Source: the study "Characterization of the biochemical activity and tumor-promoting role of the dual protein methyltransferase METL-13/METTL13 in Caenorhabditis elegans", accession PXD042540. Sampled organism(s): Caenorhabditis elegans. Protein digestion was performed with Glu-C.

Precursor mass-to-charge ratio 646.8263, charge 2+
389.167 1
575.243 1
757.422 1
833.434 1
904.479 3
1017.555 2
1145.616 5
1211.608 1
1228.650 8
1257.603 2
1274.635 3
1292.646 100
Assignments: 1292.646 [parent], 1145.616 [b11], 904.479 [y9], 1017.555 [y10], 833.434 [y8], 575.243 [b5]
Potential peptides: {"M(ox)QLADAKTAAKE": "fairly high"}
Elemental formula: C53H93N15O20S
Intensity explained: 88%
Backbone bonds with an ion: 5 of 11
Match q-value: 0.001
Source protein: Methionine aminopeptidase 2 (map-2, H1UBK1)
Protein positions: 55-66
Precursor neutral mass: 1291.638 Da
Stretches of unproven order: M1-Q2, A6-K11